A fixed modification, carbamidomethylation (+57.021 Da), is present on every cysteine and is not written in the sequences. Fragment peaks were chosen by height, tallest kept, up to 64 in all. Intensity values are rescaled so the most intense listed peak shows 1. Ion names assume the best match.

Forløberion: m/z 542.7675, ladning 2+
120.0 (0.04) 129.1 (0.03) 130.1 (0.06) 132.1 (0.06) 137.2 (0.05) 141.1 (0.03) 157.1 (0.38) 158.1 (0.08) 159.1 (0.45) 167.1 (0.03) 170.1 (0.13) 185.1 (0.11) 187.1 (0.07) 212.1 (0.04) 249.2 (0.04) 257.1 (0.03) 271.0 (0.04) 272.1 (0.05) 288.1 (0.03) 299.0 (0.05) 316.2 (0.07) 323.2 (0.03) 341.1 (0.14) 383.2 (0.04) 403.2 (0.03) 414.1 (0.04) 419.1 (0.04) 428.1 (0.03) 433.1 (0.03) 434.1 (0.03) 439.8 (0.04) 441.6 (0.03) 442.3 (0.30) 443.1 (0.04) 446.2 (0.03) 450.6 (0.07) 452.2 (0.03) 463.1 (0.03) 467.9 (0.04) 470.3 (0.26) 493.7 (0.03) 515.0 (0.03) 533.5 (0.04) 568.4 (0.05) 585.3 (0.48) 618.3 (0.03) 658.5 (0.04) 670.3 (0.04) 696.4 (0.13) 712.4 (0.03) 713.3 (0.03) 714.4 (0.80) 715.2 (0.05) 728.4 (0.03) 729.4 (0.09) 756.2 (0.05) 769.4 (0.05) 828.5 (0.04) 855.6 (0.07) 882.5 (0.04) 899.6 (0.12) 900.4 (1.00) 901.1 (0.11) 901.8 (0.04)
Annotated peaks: 341.1 -> y3 +GVR[Label:13C(6)15N(4)] | 470.3 -> y4 +E | 585.3 -> y5 +D | 714.4 -> y6 +E | 900.4 -> y7 +W | 323.2 -> y3-H2O | 452.2 -> y4-H2O | 568.4 -> y5-NH3 | 696.4 -> y6-H2O | 157.1 -> a2 | 185.1 -> y1 or b2 | 159.1 -> immonium W | 715.2 -> y6 13C
First choice: ALWEDEGVR[Label:13C(6)15N(4)]
Confidence: almost certain
Modified residues: a heavy SILAC label on R9 | Chemical formula: C41[13C]6H71N9[15N]4O16 | Calculated monoisotopic mass: 1083.5224 Da | Precursor mass error: -1.8 ppm | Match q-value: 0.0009 | Measured neutral mass: 1083.520 Da | Stretches of unproven order: A1-L2, G7-R9

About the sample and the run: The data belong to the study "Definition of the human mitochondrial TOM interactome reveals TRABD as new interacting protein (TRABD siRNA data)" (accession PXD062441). Sample organism: Homo sapiens. Sample details: strain: HEK293 Flp-In T-REx; material: whole cell lysate; medium: SILAC DMEM high glucose with 10% dialyzed FBS; time: 72 h after siRNA transfection; silac mix: TRABD siRNA versus non-targeting siRNA. Cleavage enzyme: trypsin. Fragmentation by HCD; spectra measured on Orbitrap Ascend. Fragment m/z values are accurate only to about 0.5.